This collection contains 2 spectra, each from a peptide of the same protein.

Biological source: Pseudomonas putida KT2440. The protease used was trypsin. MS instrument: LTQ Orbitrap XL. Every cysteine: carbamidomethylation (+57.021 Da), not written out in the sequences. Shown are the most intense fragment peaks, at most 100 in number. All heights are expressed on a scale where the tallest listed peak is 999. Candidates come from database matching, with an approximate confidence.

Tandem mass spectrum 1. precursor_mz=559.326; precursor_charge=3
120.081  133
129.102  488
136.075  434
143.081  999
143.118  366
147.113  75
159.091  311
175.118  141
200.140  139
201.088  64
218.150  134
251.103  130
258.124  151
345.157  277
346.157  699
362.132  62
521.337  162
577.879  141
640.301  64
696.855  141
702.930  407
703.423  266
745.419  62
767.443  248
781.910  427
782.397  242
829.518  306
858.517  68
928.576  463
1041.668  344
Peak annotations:
y1	147.113
y2	218.150
y8	829.518
y9	928.576
y10	1041.668
y10^2+	521.337
y11^2+	577.879
y13^2+	702.930
y14^2+	767.443
b2	143.081
y1-H2O	129.102
y2-H2O	200.140
internal AE	201.088
internal SY	251.103
imm. Y	136.075
Leading candidate: AAESYLLVDKLLAAAK (prob. 0.95)

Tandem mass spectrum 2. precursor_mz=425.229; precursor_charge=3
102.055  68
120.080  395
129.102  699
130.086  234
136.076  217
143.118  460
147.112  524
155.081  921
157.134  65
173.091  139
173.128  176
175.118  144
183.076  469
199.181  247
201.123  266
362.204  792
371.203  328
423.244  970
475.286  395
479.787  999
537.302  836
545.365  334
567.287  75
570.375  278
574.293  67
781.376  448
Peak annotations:
y1	147.112
y4	362.204
y5	475.286
y8^2+	423.244
y9^2+	479.787
y10^2+	537.302
y1-H2O	129.102
y1-NH3	130.086
b2-H2O	183.076
b5-H2O	567.287
b7-H2O	781.376
a1	102.055
a2	173.091
internal RVD	371.203
Leading candidate: EADIRVDLGGTK (prob. 0.99)

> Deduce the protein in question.
Biotin carboxylase (mccA, Q88FM2).

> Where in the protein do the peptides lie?
EADIRVDLGGTK (48-59), AAESYLLVDKLLAAAK (60-75).

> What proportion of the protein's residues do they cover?
28 of 650 amino acid residues (4%).